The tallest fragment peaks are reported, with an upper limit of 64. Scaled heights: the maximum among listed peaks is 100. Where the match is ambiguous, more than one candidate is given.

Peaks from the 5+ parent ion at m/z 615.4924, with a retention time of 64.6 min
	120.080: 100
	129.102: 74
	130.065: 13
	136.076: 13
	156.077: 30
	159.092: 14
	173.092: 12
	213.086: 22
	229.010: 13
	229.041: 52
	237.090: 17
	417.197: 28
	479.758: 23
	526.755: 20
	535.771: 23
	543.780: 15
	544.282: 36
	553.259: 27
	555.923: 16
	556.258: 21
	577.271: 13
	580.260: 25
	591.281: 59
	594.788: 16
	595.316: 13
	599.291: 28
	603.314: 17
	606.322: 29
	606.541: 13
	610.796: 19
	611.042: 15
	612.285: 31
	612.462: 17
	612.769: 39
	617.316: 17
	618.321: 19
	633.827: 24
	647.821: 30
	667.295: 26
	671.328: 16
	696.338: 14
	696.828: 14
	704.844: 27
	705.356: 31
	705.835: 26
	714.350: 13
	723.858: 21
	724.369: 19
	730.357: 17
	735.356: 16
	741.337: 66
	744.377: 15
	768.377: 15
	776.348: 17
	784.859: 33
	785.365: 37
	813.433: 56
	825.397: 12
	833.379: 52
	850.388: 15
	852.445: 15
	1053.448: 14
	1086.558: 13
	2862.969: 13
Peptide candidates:
1. KAFTGREFDELNPSAQRDAC(cam)LNARC(cam)F (prob. 0.90)
Modified residues: carbamidomethylation on C20 and carbamidomethylation on C25 | Mass error: -1.2 ppm | Explained intensity: 31% | Backbone bonds with an ion: 7 of 25 | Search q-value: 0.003 | Source protein: Sarcoplasmic/endoplasmic reticulum calcium ATPase 2 (ATP2A2, P16615) | Order taken from the database: K1-D9, A15-L21, N22-F26
Fragment assignments: 667.30 is y5; 741.34 is y12 2+; 784.86 is y13 2+; 833.38 is y14 2+; 555.92 is y14 3+; 526.76 is b9 2+; 591.28 is b10 2+; 647.82 is b11 2+; 704.84 is b12 2+; 776.35 is y13-NH3 2+; 120.08 is F immonium; 556.26 is y14 3+ M+1; 785.37 is y13 2+ M+1

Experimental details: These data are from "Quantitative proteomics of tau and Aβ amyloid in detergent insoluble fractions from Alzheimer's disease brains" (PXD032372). Sample organism: Homo sapiens. Conditions of this sample: material: frontal cortex; clinical group: Alzheimer's disease. The digestion used Lys-N. Recorded with HCD fragmentation (instrument: Orbitrap Eclipse).